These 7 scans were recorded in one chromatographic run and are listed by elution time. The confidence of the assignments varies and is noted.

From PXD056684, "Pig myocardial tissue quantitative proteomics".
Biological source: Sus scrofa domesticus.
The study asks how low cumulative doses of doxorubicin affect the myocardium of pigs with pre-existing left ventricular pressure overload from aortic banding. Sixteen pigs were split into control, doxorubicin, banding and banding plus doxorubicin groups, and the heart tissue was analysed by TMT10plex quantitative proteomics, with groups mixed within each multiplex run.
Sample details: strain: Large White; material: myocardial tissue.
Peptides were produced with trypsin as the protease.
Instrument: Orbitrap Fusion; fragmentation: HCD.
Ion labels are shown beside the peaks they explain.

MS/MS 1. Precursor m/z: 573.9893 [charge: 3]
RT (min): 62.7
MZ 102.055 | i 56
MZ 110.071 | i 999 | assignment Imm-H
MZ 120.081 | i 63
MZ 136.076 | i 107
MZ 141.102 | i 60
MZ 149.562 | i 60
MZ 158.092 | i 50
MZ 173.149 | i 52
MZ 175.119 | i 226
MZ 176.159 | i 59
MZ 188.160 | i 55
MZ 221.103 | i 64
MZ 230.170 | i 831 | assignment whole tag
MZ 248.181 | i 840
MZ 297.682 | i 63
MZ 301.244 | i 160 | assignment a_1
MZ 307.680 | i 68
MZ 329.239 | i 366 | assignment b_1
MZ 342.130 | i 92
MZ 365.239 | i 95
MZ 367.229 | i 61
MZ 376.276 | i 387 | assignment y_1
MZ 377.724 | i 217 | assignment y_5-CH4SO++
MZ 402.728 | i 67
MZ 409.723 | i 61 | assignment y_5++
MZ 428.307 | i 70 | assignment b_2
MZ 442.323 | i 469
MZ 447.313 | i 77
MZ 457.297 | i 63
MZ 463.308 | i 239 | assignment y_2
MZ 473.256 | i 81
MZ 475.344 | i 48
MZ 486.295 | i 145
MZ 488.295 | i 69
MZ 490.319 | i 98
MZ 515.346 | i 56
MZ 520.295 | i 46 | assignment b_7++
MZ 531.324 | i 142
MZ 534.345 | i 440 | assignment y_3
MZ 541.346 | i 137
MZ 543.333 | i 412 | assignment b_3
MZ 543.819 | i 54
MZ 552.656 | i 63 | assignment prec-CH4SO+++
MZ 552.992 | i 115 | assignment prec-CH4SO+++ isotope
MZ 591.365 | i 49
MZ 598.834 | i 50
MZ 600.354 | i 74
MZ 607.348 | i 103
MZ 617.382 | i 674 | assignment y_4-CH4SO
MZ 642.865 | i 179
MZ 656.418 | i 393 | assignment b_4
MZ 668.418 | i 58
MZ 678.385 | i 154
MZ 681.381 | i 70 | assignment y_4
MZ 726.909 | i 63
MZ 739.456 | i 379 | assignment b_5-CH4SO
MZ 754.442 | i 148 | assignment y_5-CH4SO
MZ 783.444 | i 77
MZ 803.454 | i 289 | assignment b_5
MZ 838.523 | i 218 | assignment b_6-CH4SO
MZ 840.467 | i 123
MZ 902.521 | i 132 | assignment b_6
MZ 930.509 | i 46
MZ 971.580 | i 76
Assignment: (+229.16)-VVDLM(+15.99)VHM(+15.99)ASK(+229.16)
Certainty: 0.99
Next best: none close
Backbone bonds with an ion: 10 of 10 | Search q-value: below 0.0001 | Observed mass: 1718.946 Da

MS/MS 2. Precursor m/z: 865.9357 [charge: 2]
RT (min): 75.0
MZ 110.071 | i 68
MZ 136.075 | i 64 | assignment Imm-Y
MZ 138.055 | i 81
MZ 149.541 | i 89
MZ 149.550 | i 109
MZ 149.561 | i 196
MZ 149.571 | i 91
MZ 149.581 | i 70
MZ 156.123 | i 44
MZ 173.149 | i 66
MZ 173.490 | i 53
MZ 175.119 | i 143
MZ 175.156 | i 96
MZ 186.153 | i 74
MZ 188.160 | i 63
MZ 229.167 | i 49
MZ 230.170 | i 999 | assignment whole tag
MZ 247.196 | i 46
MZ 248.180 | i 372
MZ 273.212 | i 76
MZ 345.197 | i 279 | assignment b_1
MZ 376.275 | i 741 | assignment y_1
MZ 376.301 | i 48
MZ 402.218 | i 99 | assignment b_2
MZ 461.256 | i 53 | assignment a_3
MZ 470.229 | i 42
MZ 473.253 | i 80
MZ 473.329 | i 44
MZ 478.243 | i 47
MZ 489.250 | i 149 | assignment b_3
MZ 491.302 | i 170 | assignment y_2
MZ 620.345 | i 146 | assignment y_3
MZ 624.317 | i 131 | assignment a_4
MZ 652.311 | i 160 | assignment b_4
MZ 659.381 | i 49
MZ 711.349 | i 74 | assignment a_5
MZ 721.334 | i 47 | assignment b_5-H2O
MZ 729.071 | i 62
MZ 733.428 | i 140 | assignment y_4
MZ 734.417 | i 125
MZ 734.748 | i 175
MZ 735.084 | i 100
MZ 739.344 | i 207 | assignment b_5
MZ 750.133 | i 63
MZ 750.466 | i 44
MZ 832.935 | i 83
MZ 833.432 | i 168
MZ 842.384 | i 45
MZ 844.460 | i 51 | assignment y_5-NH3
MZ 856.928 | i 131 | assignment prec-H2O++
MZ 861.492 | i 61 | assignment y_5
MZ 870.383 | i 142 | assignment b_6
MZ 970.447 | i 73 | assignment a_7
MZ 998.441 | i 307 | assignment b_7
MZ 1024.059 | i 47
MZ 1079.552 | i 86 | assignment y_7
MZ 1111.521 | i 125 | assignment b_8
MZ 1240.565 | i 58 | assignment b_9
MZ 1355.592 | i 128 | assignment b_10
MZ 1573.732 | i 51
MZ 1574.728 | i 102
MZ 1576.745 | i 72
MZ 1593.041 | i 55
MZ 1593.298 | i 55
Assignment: (+229.16)-DGSYSMQIEDK(+229.16)
Certainty: 0.99
Next best: none close
Backbone bonds with an ion: 10 of 10 | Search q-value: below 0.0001 | Observed mass: 1729.857 Da

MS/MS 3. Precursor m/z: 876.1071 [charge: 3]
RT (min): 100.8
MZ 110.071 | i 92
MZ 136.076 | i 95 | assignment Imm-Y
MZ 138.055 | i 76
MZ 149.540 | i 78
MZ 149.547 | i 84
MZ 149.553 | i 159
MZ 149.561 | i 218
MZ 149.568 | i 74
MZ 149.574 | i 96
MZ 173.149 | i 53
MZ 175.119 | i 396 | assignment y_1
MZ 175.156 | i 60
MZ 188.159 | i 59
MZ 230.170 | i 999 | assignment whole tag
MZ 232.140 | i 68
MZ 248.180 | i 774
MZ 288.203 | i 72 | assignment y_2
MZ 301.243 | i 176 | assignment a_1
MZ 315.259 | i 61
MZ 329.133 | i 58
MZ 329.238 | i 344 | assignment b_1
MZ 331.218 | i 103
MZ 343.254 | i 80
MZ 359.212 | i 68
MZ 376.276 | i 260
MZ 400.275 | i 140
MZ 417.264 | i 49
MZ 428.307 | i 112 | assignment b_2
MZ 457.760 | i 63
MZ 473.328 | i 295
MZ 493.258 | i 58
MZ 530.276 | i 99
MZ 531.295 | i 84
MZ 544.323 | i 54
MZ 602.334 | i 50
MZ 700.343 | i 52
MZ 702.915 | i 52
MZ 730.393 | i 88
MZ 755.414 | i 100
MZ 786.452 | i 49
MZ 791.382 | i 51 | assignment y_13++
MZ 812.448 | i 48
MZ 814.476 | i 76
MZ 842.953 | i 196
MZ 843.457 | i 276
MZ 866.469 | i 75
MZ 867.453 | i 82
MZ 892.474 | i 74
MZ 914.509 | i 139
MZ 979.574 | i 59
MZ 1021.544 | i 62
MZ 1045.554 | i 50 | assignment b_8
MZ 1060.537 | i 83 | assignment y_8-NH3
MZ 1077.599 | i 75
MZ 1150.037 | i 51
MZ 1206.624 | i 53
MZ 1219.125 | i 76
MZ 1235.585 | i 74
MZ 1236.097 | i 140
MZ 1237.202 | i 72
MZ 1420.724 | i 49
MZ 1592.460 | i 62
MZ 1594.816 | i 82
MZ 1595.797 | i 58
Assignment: (+229.16)-VVLC(+57.02)GGTESMSQAPYC(+57.02)VRNIR
Certainty: 0.90
Next best: none close
Backbone bonds with an ion: 5 of 20 | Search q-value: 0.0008 | Source protein: Acetyl-CoA acyltransferase 2 (ACAA2, A0A8D0NUH5) | Species: Sus scrofa | Observed mass: 2625.299 Da
Likely also present: (+229.16)-TAEAQLAYELQGAR/2 at m/z 875.47, with b_3 at 531.295, y_5 at 544.323, b_4 at 602.334, b_5 at 730.393, b_7 at 914.509, b_9 at 1206.624

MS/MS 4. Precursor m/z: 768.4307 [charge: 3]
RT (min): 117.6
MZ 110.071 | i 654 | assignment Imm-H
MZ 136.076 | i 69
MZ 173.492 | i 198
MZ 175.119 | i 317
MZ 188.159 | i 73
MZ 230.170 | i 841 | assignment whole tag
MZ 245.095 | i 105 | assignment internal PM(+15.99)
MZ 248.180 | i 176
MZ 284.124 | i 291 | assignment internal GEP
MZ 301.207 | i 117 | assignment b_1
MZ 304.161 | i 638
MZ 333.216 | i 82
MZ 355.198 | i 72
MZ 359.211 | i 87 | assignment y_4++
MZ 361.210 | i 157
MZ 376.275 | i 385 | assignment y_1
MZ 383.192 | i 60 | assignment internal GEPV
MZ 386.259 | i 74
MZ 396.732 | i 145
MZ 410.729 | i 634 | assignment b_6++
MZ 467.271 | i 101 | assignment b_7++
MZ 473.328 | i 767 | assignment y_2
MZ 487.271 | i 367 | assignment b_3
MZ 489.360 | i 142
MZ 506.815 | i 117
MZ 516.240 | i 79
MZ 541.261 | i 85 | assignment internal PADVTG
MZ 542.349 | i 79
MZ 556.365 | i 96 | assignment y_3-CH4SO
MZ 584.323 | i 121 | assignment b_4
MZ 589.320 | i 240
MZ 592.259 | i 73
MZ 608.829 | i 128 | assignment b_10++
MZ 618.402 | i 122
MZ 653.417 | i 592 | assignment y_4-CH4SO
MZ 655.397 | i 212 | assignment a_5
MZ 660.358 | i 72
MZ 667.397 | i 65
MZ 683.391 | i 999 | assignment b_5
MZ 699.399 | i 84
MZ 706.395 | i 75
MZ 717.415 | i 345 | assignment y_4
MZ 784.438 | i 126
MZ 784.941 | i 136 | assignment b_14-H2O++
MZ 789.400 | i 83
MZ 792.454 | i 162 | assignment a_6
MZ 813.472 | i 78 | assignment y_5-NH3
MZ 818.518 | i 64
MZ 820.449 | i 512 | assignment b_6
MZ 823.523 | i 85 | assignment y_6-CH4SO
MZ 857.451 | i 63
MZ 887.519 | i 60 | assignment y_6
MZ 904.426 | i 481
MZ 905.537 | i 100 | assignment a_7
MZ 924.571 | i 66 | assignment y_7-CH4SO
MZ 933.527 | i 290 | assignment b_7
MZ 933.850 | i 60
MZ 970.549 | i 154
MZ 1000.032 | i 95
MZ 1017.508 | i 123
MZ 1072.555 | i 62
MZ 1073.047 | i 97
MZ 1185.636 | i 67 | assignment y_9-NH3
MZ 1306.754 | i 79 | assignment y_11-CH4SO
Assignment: (+229.16)-AGEPVHIPADVTGLPM(+15.99)PK(+229.16)
Certainty: 0.99
Next best: none close
Backbone bonds with an ion: 11 of 17 | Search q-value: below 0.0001 | Observed mass: 2302.270 Da
Likely also present: (+229.16)-MLDAEDIVNTPK(+229.16)PDER/3 at m/z 767.74, with y_1 at 175.119, y_2 at 304.161, y_4 at 516.240, b_3 at 589.320, b_4 at 660.358, b_5 at 789.400, b_6 at 904.426, y_6 at 970.549, b_7 at 1017.508

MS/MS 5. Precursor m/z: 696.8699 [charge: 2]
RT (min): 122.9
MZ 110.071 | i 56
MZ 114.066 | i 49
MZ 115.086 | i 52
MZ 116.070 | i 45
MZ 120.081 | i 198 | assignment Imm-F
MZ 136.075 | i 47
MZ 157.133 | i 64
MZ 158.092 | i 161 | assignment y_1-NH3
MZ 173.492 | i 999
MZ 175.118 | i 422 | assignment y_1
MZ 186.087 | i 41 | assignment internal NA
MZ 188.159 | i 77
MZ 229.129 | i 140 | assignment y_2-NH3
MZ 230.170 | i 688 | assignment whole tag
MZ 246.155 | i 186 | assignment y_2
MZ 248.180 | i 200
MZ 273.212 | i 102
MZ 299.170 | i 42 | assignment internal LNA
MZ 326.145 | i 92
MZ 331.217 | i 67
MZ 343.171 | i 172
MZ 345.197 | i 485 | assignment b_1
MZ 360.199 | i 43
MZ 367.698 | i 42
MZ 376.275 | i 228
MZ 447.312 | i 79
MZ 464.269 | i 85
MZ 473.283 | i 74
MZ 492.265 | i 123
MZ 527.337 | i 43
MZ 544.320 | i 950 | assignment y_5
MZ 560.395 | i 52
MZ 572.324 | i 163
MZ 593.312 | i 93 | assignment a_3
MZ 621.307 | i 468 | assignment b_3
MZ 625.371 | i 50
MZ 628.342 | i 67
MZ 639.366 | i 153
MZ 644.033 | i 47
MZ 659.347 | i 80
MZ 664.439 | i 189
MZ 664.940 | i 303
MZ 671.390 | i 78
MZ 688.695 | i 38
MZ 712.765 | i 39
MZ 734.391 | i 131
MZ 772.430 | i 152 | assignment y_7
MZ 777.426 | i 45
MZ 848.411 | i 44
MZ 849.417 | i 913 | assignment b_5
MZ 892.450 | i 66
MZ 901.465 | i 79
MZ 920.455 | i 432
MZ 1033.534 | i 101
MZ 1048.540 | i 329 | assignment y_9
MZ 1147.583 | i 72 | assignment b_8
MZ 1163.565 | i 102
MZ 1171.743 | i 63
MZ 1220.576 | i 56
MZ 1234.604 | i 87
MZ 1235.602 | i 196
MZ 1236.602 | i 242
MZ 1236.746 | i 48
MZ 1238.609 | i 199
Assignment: (+229.16)-DEFVELNAAR
Certainty: 0.60
Next best: (+229.16)-EDFVELNAAR, 0.15
Observed mass: 1391.725 Da

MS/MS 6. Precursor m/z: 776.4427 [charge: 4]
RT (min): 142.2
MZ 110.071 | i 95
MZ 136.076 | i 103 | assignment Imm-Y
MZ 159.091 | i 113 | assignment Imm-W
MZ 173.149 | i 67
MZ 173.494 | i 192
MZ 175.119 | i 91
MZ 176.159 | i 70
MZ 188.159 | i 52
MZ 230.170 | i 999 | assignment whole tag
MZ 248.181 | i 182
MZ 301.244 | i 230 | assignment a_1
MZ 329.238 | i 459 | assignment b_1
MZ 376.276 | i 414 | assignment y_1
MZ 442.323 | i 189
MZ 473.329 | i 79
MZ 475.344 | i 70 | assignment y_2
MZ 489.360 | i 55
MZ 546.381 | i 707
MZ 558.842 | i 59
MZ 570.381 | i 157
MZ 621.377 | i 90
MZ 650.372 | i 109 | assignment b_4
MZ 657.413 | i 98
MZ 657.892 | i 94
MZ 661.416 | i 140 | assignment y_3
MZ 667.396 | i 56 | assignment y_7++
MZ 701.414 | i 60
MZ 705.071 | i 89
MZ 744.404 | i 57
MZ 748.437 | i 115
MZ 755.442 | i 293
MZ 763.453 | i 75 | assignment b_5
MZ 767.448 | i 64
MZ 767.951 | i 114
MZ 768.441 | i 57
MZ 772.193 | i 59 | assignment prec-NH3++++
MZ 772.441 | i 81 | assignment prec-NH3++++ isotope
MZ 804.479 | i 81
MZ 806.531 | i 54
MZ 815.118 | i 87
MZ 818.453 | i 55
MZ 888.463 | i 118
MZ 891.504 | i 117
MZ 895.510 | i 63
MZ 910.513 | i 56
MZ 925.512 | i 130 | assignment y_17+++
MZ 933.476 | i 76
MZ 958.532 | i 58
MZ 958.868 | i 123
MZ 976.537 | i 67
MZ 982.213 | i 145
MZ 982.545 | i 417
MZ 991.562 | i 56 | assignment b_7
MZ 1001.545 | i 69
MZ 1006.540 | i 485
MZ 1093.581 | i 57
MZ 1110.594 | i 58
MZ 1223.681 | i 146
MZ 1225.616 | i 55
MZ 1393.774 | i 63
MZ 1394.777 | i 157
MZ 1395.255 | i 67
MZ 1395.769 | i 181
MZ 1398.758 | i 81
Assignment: (+229.16)-VTGYIVEYK(+229.16)EEGK(+229.16)EEWVK(+229.16)
Certainty: 0.90
Next best: none close
Backbone bonds with an ion: 8 of 17 | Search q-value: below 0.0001 | Observed mass: 3101.742 Da
Likely also present: (+229.16)-VLQSFSDGLK(+229.16)/2 at m/z 776.46, with b_2 at 442.323, y_2 at 489.360, y_3 at 546.381, b_3 at 570.381, b_4 at 657.413, y_5 at 748.437, b_5 at 804.479, y_6 at 895.510, y_7 at 982.545, b_7 at 1006.540, y_8 at 1110.594, y_9 at 1223.681

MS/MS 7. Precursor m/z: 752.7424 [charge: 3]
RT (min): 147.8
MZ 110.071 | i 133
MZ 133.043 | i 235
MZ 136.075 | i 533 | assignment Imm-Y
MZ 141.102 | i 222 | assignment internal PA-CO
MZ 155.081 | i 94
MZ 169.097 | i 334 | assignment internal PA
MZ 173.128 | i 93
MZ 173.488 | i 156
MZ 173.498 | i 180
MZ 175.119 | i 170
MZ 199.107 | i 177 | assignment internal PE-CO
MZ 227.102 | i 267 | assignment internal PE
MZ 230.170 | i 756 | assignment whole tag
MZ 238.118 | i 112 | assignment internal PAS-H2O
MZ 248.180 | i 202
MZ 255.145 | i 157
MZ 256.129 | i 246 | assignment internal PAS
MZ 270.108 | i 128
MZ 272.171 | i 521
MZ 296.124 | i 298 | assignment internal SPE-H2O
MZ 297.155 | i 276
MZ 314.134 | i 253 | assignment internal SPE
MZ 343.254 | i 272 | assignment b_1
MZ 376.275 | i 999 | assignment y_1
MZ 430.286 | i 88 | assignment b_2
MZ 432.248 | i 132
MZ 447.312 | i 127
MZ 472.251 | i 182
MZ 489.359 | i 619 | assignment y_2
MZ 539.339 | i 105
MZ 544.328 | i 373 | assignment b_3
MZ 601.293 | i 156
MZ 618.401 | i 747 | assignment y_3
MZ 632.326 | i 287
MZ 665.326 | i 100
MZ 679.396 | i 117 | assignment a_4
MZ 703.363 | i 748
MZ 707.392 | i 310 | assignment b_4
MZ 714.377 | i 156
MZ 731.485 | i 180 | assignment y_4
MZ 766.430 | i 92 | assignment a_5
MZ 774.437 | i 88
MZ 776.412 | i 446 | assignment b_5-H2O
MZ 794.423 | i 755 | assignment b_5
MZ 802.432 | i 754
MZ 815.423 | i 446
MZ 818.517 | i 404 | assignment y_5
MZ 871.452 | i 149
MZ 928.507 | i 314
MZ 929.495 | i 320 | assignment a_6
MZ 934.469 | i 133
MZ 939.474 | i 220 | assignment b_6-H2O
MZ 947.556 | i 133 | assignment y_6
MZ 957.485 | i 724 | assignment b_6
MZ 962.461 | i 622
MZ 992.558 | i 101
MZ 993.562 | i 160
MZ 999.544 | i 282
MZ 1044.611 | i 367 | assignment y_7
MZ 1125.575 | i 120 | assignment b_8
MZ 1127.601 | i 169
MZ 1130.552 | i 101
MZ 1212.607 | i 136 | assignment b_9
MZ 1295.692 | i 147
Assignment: (+229.16)-ISNYSYPASPESIELK(+229.16)
Certainty: 0.99
Next best: none close
Backbone bonds with an ion: 14 of 15 | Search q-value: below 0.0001 | Observed mass: 2255.205 Da